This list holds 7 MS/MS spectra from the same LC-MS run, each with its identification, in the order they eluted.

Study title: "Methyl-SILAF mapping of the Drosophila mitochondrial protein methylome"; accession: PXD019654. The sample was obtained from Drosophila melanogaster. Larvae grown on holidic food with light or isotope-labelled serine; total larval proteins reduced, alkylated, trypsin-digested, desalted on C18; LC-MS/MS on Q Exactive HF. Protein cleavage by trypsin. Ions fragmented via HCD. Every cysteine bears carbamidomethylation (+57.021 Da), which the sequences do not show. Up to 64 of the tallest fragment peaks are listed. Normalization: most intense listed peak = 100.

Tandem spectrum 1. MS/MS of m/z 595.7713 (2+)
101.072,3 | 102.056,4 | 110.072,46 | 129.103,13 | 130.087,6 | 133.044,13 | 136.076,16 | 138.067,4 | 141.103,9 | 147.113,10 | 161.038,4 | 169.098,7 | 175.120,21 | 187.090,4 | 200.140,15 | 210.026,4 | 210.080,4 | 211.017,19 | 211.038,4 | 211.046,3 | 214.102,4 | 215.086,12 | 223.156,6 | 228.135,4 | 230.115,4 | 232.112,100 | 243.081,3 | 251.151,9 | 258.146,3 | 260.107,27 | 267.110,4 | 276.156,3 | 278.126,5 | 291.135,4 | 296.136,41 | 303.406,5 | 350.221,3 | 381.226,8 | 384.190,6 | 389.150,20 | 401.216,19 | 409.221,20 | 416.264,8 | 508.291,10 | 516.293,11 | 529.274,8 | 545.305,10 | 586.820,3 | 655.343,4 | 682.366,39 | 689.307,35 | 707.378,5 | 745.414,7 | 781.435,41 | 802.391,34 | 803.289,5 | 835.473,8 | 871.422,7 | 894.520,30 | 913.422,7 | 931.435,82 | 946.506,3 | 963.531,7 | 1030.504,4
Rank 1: CVELCQPER, 0.99
PTMs: only the fixed ones
Theoretical neutral mass: 1189.5220 Da
Stretches of unproven order: P7-E8
Peak annotations: {"imm Q": 101.07, "imm E": 102.06, "a1": 133.04, "y1": 175.12, "a2": 232.11, "b2": 260.11, "y3-NH3": 384.19, "b3": 389.15, "y3": 401.22, "y4": 529.27, "y5": 689.31, "y6": 802.39, "y7-H2O": 913.42, "y7": 931.44, "y8": 1030.50}

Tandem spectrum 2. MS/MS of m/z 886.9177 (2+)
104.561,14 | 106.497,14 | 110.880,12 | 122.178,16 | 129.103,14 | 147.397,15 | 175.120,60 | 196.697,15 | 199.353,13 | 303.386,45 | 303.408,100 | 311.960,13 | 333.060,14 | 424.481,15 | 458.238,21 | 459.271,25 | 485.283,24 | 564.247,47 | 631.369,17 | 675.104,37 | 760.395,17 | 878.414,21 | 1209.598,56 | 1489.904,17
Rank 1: REYDTYGQTAENIGR, 0.90
PTMs: none
Theoretical neutral mass: 1771.8125 Da
Stretches of unproven order: R1-D4, T5-Q8, T9-E11, N12-G14
Peak annotations: {"y1": 175.12, "y4": 459.27, "b4": 564.25, "y7": 760.40, "precursor-NH3^2": 878.41, "y11": 1209.60}

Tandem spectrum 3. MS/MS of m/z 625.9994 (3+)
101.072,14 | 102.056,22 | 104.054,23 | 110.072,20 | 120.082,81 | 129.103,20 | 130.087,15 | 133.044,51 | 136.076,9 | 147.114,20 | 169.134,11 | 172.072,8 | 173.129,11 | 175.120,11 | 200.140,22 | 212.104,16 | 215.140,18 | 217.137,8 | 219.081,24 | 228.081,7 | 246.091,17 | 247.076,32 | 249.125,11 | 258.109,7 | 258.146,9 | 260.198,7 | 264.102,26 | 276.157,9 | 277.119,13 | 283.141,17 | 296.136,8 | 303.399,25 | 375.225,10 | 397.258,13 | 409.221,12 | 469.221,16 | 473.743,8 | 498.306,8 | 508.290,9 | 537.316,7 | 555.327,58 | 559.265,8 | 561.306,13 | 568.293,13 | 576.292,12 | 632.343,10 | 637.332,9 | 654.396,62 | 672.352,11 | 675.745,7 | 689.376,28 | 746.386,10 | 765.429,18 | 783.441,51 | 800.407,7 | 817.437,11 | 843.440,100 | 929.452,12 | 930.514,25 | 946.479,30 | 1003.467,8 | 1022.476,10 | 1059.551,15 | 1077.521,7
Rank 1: NGPVHAIQEFEVGTHLK, 0.99
PTMs: none
Theoretical neutral mass: 1874.9639 Da
Stretches of unproven order: N1-G2, P3-A6
Peak annotations: {"imm Q": 101.07, "imm E": 102.06, "imm H": 110.07, "imm F": 120.08, "y1-H2O": 129.10, "y1-NH3": 130.09, "y1": 147.11, "b2": 172.07, "int EF-CO": 249.13, "int QE": 258.11, "int VGT": 258.15, "y2": 260.20, "int EF": 277.12, "int GTH": 296.14, "y3": 397.26, "b8^2": 409.22, "b9^2": 473.74, "y4": 498.31, "y5-H2O": 537.32, "y5": 555.33, "b6-NH3": 559.27, "b6": 576.29, "y6": 654.40, "b7-NH3": 672.35, "b7": 689.38, "y13-NH3^2": 746.39, "y7-H2O": 765.43, "y7": 783.44, "b8-NH3": 800.41, "b8": 817.44, "b9-NH3": 929.45, "y8": 930.51, "b9": 946.48, "y9": 1059.55}

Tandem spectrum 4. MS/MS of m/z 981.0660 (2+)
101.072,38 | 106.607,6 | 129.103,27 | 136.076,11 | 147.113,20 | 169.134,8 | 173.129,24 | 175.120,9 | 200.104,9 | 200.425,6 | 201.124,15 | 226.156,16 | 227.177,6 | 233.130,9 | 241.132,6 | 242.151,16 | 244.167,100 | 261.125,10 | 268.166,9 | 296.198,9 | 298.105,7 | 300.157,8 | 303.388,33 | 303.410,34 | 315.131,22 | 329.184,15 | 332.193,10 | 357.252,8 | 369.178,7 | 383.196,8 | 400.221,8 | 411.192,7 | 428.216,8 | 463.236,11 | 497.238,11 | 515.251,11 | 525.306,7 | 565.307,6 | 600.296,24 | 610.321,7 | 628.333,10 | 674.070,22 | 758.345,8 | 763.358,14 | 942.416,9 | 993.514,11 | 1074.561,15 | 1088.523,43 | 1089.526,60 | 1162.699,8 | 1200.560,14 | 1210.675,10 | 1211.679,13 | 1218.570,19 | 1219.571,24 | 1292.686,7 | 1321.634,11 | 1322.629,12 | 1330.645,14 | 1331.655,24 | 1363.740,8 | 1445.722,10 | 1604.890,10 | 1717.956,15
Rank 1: VTLQTQQGHLSVAQLIPK, 0.90
PTMs: none
Theoretical neutral mass: 1960.1106 Da
Stretches of unproven order: V1-T2, L3-Q7, G8-H9, L10-A13, Q14-L15
Peak annotations: {"imm Q": 101.07, "y1-H2O": 129.10, "y1": 147.11, "a2": 173.13, "b2": 201.12, "y2-H2O": 226.16, "y2": 244.17, "b3-H2O": 296.20, "y3": 357.25, "b5-H2O": 525.31, "b9": 993.51, "y11": 1162.70, "b13": 1363.74, "b15": 1604.89, "b16": 1717.96}

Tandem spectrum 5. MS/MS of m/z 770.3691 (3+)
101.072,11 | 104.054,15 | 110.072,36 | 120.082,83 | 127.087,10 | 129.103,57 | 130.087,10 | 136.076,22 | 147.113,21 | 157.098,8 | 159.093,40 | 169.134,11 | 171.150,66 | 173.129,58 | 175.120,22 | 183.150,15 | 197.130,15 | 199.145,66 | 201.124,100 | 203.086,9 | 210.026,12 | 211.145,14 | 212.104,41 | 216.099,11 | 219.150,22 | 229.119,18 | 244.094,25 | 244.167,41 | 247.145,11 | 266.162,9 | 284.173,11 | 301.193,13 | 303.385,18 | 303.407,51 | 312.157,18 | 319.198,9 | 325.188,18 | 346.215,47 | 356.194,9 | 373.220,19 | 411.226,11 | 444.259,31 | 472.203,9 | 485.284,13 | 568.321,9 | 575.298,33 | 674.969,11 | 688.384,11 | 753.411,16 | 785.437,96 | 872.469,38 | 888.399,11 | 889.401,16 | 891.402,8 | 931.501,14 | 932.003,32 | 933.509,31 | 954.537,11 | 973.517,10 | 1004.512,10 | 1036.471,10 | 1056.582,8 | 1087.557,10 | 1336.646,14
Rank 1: AMDQGLVGMSMTNTSPLMAPTR, 0.90
PTMs: none
Theoretical neutral mass: 2308.0684 Da
Stretches of unproven order: A1-M2, D3-T12, P20-T21
Peak annotations: {"imm Q": 101.07, "imm M": 104.05, "y1": 175.12, "b2": 203.09, "y3-NH3": 356.19, "y3": 373.22, "y4": 444.26, "y5": 575.30, "y6": 688.38, "y7": 785.44, "y8": 872.47, "y9": 973.52, "y10": 1087.56}

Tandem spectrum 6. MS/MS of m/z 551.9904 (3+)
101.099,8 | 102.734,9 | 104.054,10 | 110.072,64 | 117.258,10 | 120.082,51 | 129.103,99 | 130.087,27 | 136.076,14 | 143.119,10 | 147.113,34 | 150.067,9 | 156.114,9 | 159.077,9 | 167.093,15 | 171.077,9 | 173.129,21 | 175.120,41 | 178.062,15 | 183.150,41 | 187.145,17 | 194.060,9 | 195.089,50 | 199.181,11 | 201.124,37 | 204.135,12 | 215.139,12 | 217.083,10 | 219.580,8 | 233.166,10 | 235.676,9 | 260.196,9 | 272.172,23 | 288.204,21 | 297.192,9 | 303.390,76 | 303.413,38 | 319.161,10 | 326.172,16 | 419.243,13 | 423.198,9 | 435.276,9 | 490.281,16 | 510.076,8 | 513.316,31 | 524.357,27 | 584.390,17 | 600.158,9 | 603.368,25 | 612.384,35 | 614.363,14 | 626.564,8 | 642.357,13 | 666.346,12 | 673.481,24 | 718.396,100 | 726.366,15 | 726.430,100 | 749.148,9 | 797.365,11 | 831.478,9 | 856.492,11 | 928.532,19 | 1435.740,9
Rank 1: IRATAVNPIDLAMLR, 0.99
PTMs: none
Theoretical neutral mass: 1652.9396 Da
Stretches of unproven order: I1-A5
Peak annotations: {"imm M": 104.05, "y1": 175.12, "y2": 288.20, "int PID": 326.17, "y3": 419.24, "y4": 490.28, "b5": 513.32, "a6": 584.39, "y5": 603.37, "b6": 612.38, "y6": 718.40, "b7": 726.43, "y7": 831.48, "y8": 928.53}

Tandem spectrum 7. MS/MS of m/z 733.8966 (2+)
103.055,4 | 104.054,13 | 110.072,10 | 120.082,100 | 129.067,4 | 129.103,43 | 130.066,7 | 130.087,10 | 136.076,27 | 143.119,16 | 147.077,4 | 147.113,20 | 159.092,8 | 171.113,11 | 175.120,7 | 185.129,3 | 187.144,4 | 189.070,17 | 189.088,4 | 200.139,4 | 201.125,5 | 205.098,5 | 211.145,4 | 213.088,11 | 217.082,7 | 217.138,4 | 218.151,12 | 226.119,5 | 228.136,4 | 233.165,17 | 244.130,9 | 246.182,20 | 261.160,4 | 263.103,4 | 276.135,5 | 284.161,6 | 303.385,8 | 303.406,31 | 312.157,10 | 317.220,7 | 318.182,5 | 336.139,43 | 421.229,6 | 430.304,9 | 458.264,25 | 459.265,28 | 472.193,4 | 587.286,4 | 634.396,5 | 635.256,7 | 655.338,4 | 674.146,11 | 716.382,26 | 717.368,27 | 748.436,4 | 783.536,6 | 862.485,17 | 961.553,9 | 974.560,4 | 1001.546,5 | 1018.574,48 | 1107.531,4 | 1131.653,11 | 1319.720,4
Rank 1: MGFIGVNNGFLGLK, 0.99
PTMs: none
Theoretical neutral mass: 1465.7752 Da
Stretches of unproven order: M1-G2, G9-F10, G12-L13
Peak annotations: {"imm M": 104.05, "imm F": 120.08, "y1-H2O": 129.10, "y1-NH3": 130.09, "y1": 147.11, "b2": 189.07, "y3": 317.22, "int GFI": 318.18, "b3": 336.14, "y4": 430.30, "y6": 634.40, "y7": 748.44, "y8": 862.49, "y9": 961.55, "y10-NH3": 1001.55, "y10": 1018.57, "y11": 1131.65}